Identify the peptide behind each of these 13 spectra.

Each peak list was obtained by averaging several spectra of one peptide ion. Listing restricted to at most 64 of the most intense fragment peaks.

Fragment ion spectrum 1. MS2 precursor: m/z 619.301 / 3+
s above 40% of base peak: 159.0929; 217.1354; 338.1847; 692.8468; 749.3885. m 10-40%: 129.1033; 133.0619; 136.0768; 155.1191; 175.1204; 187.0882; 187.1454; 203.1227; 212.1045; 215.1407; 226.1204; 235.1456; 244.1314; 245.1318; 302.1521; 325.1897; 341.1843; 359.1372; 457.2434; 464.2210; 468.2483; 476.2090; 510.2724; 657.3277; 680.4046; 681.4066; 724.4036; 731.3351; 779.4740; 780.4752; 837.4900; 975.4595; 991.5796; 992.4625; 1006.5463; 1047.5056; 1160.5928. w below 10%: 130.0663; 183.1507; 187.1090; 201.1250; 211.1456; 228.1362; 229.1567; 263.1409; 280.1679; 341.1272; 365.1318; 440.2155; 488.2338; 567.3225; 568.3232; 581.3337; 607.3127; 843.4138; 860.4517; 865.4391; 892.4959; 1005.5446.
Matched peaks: 175.1204: y1 | 338.1847: y2 | 657.3277: y10 2+ | 692.8468: y11 2+ | 749.3885: y12 2+ | 359.1372: b3 | 341.1272: b3-H2O | 228.1362: int AGV | 136.0768: imm. Y | 159.0929: imm. W
Peptide matches:
1. DGWLAGVTWFRNDYR - 90%

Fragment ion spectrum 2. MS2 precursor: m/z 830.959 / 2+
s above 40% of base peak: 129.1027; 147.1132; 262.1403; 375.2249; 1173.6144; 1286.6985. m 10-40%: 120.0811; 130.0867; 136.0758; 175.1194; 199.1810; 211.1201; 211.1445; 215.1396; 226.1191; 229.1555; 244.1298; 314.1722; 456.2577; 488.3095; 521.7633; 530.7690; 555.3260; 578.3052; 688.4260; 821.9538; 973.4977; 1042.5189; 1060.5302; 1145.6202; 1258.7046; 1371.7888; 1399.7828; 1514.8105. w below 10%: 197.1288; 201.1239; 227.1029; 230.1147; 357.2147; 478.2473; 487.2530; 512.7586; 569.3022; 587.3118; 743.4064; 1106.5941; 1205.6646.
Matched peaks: 147.1132: y1 | 262.1403: y2 | 375.2249: y3 | 488.3095: y4 | 688.4260: y6 | 1106.5941: y10 | 1205.6646: y11 | 456.2577: b4 | 555.3260: b5 | 743.4064: b7 | 973.4977: b9 | 487.2530: b9 2+ | 1060.5302: b10 | 530.7690: b10 2+ | 1173.6144: b11 | 587.3118: b11 2+ | 1286.6985: b12 | 1399.7828: b13 | 1514.8105: b14 | 129.1027: y1-H2O | 130.0867: y1-NH3 | 244.1298: y2-H2O | 357.2147: y3-H2O | 211.1201: b2-NH3 | 478.2473: b9-H2O 2+ | 1042.5189: b10-H2O | 521.7633: b10-H2O 2+ | 578.3052: b11-H2O 2+ | 1145.6202: a11 | 1258.7046: a12 | 1371.7888: a13 | 821.9538: prec-H2O 2+ | 201.1239: int SL
Peptide matches:
1. ARLDVSTTESLLIDK - 99%

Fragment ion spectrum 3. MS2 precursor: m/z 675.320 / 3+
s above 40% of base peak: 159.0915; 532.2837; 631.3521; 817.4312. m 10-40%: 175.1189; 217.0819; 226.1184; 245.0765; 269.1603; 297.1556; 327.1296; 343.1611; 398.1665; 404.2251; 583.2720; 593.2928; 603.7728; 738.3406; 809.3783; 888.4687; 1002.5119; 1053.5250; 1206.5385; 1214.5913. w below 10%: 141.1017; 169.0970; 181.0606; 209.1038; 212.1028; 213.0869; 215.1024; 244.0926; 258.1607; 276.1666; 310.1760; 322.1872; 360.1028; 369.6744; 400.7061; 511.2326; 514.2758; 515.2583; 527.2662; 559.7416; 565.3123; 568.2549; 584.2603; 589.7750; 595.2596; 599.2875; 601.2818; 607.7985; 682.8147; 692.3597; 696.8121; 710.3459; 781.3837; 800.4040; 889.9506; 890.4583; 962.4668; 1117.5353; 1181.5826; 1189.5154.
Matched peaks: 175.1189: y1 | 276.1666: y2 | 404.2251: y3 | 532.2837: y4 | 631.3521: y5 | 817.4312: y6 | 888.4687: y7 | 245.0765: b2 | 360.1028: b3 | 601.2818: b5 | 738.3406: b6 | 369.6744: b6 2+ | 809.3783: b7 | 511.2326: b9 2+ | 258.1607: y2-H2O | 514.2758: y4-H2O | 515.2583: y4-NH3 | 800.4040: y6-NH3 | 400.7061: y6-NH3 2+ | 599.2875: y10-H2O 2+ | 583.2720: b5-H2O | 584.2603: b5-NH3 | 559.7416: b10-H2O 2+ | 1189.5154: b11-H2O | 595.2596: b11-H2O 2+ | 217.0819: a2 | 710.3459: a6 | 781.3837: a7 | 141.1017: int AP-CO | 169.0970: int AP | 209.1038: int HA | 213.0869: int PD | 322.1872: int LHA | 159.0915: imm. W
Peptide matches:
1. DEDKLHAPDN[Deamidated]AWVQQTR - 99%

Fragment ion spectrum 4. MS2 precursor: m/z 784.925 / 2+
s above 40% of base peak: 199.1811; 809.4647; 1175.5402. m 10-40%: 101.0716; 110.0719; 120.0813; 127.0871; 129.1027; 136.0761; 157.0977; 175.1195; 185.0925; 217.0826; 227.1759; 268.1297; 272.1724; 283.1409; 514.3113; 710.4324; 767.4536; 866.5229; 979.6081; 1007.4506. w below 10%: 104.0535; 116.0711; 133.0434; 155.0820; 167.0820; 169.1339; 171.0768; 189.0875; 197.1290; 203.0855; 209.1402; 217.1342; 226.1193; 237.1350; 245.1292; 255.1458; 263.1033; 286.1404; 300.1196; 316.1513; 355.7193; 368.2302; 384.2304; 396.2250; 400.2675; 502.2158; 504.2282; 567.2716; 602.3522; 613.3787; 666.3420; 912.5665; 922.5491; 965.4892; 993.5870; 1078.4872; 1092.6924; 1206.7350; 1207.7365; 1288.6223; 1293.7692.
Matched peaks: 175.1195: y1 | 809.4647: y7 | 922.5491: y8 | 993.5870: y9 | 263.1033: b2 | 101.0716: imm. Q | 120.0813: imm. F
Peptide matches:
1. DFLEAALPPAQLQR - 90%

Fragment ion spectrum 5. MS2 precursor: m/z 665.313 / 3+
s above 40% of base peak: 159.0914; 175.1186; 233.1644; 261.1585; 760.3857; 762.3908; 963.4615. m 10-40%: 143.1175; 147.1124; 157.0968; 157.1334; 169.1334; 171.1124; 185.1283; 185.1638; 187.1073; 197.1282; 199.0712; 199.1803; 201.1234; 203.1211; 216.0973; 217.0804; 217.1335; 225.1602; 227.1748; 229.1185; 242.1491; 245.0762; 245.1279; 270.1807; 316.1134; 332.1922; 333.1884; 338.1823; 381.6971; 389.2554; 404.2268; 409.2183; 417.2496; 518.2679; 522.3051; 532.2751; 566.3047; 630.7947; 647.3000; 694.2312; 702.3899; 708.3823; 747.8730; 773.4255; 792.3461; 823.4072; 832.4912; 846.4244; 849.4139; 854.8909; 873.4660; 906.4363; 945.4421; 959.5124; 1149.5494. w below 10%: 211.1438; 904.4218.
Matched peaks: 147.1124: y1 | 261.1585: y2 | 332.1922: y3 | 532.2751: y5 | 647.3000: y6 | 760.3857: y7 | 873.4660: y8 | 245.0762: b2 | 217.0804: a2
Peptide matches:
1. DEDGN[Deamidated]YLVDVILDEAANK - 90%

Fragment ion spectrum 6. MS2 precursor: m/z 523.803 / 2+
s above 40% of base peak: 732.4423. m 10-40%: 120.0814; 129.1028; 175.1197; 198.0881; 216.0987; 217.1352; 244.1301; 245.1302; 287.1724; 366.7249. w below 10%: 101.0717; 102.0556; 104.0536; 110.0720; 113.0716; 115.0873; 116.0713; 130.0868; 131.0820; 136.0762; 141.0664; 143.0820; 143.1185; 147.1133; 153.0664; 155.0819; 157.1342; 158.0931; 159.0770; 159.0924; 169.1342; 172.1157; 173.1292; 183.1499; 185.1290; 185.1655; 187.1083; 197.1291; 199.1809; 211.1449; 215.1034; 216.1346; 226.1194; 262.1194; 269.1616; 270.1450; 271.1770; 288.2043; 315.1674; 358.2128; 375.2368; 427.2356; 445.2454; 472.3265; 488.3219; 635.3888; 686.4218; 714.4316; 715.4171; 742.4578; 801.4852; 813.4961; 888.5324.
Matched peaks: 175.1197: y1 | 288.2043: y2 | 375.2368: y3 | 488.3219: y4 | 635.3888: y5 | 732.4423: y6 | 366.7249: y6 2+ | 888.5324: y8 | 159.0770: b2 | 216.0987: b3 | 315.1674: b4 | 158.0931: y1-NH3 | 271.1770: y2-NH3 | 358.2128: y3-NH3 | 714.4316: y6-H2O | 715.4171: y6-NH3 | 813.4961: y7-H2O | 141.0664: b2-H2O | 198.0881: b3-H2O | 131.0820: a2 | 287.1724: a4 | 169.1342: int VP-CO | 197.1291: int VP | 217.1352: int PF-CO | 226.1194: int SGV-H2O | 244.1301: int SGV | 245.1302: int PF | 445.2454: int PFIS | 120.0814: imm. F
Peptide matches:
1. ASGVPFISLR - 99%

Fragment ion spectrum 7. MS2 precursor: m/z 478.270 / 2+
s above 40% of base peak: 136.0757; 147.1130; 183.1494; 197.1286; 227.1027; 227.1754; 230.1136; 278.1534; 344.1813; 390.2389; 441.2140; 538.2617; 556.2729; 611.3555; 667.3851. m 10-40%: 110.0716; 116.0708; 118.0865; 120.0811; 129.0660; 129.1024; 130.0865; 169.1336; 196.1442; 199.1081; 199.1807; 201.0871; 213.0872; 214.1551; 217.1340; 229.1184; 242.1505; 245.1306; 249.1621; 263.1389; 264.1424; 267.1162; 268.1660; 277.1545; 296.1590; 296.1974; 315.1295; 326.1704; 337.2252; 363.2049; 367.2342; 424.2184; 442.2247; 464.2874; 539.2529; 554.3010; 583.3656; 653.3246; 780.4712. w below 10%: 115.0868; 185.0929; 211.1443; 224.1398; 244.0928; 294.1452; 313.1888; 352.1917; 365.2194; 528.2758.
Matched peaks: 147.1130: y1 | 229.1184: b2 | 556.2729: b5 | 653.3246: b6 | 129.1024: y1-H2O | 130.0865: y1-NH3 | 538.2617: b5-H2O | 539.2529: b5-NH3 | 528.2758: a5
Peptide matches:
1. DIQAQPRK - 99%

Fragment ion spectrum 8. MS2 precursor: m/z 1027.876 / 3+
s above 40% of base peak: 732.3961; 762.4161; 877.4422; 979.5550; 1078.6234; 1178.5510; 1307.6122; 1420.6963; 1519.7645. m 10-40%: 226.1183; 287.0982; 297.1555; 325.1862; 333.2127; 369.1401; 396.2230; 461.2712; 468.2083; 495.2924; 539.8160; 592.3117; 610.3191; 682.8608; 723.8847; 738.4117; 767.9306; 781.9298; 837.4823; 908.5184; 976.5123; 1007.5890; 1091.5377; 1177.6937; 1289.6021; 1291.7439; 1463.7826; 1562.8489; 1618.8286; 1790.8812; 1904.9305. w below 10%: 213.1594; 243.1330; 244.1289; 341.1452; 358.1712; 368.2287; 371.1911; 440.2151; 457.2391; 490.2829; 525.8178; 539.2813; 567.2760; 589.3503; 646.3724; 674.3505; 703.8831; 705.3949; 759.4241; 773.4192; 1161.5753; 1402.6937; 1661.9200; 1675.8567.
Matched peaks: 333.2127: y3 | 461.2712: y4 | 592.3117: y5 | 705.3949: y6 | 762.4161: y7 | 877.4422: y8 | 976.5123: y9 | 1091.5377: y10 | 1307.6122: y12 | 1420.6963: y13 | 1519.7645: y14 | 1618.8286: y15 | 1675.8567: y16 | 1790.8812: y17 | 1904.9305: y18 | 297.1555: b3 | 396.2230: b4 | 495.2924: b5 | 610.3191: b6 | 738.4117: b7 | 837.4823: b8 | 908.5184: b9 | 979.5550: b10 | 490.2829: b10 2+ | 1078.6234: b11 | 539.8160: b11 2+ | 1177.6937: b12 | 589.3503: b12 2+ | 1291.7439: b13 | 646.3724: b13 2+ | 703.8831: b14 2+ | 1463.7826: b15 | 732.3961: b15 2+ | 1562.8489: b16 | 781.9298: b16 2+ | 1661.9200: b17 | 1289.6021: y12-H2O | 1402.6937: y13-H2O | 723.8847: b15-NH3 2+ | 773.4192: b16-NH3 2+ | 368.2287: a4 | 213.1594: int VL | 226.1183: int PQ | 243.1330: int LE | 244.1289: int DK | 287.0982: int NN[Deamidated]G | 325.1862: int PQV | 371.1911: int N[Deamidated]GVV | 539.2813: int PQVVD
Peptide matches:
1. APQVVDKVAAVVNN[Deamidated]GVVLESDVDGLMQSVK - 98%

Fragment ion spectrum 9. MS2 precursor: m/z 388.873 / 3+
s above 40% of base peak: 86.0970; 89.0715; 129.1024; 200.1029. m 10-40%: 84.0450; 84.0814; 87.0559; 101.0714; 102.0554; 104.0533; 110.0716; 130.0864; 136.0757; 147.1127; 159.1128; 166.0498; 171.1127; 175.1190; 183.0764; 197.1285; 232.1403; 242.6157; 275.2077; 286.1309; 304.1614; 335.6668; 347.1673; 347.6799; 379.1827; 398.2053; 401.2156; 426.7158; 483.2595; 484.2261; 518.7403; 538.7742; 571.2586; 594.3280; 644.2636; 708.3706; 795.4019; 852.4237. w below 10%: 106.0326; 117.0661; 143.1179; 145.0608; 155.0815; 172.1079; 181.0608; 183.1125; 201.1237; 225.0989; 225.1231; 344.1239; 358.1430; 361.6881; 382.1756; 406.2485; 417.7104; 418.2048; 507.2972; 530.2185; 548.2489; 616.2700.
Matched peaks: 147.1127: y1 | 275.2077: y2 | 406.2485: y3 | 507.2972: y4 | 594.3280: y5 | 708.3706: y6 | 795.4019: y7 | 398.2053: y7 2+ | 852.4237: y8 | 426.7158: y8 2+ | 483.2595: y9 2+ | 200.1029: b2 | 129.1024: y1-H2O | 130.0864: y1-NH3 | 417.7104: y8-H2O 2+ | 418.2048: y8-NH3 2+ | 538.7742: y10-NH3 2+ | 183.0764: b2-NH3 | 172.1079: a2 | 84.0450: imm. Q-NH3 | 84.0814: imm. K-NH3 | 86.0970: imm. L/I | 87.0559: imm. N | 101.0714: imm. Q | 104.0533: imm. M
Peptide matches:
1. AQLGSNSTMKK - 99%

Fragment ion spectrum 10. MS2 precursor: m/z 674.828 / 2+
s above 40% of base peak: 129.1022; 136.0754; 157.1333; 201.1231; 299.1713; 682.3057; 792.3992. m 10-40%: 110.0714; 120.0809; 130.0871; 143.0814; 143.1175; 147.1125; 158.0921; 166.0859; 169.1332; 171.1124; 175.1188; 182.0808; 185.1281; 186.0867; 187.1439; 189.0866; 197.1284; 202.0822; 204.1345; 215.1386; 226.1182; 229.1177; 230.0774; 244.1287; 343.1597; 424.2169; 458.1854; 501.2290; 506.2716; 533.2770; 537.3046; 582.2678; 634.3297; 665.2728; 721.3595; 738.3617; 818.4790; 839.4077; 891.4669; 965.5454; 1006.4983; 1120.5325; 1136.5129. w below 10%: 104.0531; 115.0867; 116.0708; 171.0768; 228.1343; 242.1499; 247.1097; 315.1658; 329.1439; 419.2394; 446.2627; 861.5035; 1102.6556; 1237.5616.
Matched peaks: 175.1188: y1 | 419.2394: y3 | 506.2716: y4 | 634.3297: y5 | 721.3595: y6 | 792.3992: y7 | 891.4669: y8 | 1006.4983: y9 | 1120.5325: y10 | 229.1177: b2 | 343.1597: b3 | 458.1854: b4 | 158.0921: y1-NH3 | 201.1231: a2 | 315.1658: a3 | 329.1439: int NDV | 120.0809: imm. F
Peptide matches:
1. DINDVASQSPFR - 99%

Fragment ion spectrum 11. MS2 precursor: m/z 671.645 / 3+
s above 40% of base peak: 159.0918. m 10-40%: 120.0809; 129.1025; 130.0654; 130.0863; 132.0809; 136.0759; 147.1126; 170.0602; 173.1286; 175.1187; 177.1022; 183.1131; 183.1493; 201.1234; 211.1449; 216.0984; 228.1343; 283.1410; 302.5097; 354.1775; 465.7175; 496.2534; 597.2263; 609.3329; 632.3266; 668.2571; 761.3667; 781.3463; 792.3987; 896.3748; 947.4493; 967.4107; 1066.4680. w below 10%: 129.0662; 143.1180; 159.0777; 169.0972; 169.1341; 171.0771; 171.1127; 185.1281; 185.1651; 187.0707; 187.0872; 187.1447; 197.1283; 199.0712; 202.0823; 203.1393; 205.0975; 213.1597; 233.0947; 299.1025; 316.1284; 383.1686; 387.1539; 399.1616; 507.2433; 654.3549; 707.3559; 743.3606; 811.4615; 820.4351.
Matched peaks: 147.1126: y1 | 632.3266: y5 | 761.3667: y6 | 947.4493: y7 | 597.2263: b5 | 668.2571: b6 | 781.3463: b7 | 896.3748: b8 | 967.4107: b9 | 129.1025: y1-H2O | 130.0863: y1-NH3 | 743.3606: y6-H2O | 465.7175: y7-NH3 2+ | 387.1539: int EEQ | 159.0918: imm. W
Peptide matches:
1. DDTHQALDAVWEEEQVK - 99%

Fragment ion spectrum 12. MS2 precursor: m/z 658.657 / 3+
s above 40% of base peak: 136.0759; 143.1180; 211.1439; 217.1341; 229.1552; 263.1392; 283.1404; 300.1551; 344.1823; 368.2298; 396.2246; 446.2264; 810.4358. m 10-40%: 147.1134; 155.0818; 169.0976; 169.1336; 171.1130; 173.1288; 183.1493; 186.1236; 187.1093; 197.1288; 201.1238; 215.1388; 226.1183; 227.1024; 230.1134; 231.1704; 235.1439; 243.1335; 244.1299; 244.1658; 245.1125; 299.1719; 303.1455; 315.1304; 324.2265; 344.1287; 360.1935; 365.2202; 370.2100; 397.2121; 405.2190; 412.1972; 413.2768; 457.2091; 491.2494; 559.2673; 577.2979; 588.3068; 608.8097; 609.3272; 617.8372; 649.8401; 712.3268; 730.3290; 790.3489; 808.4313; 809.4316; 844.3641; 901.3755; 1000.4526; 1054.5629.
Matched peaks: 231.1704: y2 | 559.2673: y17 3+ | 171.1130: b2 | 299.1719: b3 | 370.2100: b4 | 712.3268: b8-H2O | 143.1180: a2
Peptide matches:
1. AVQADTGSIGGSASHEFQVL - 90%

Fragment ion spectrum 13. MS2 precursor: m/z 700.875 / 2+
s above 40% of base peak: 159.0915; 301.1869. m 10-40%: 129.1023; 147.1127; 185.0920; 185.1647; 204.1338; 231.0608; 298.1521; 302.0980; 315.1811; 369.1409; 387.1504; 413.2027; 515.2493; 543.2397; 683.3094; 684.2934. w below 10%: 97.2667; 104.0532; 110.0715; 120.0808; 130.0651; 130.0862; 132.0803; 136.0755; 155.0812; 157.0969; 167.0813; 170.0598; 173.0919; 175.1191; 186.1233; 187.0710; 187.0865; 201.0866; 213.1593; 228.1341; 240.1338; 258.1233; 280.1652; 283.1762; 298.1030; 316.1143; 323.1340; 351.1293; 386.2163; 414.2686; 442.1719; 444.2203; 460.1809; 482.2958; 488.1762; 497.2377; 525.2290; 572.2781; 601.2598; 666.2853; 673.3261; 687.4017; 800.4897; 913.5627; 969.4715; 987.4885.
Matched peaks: 147.1127: y1 | 204.1338: y2 | 301.1869: y3 | 414.2686: y4 | 687.4017: y7 | 800.4897: y8 | 913.5627: y9 | 231.0608: b2 | 302.0980: b3 | 488.1762: b4 | 601.2598: b5 | 129.1023: y1-H2O | 130.0862: y1-NH3 | 186.1233: y2-H2O | 283.1762: y3-H2O | 969.4715: b9-H2O | 460.1809: a4 | 155.0812: int PG | 173.0919: int TA | 187.0710: int DA | 258.1233: int AW | 159.0915: imm. W
Peptide matches:
1. DDAWLLTTAIPGK - 99%

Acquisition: The sample derives from Escherichia coli. Fragmentation technique: HCD.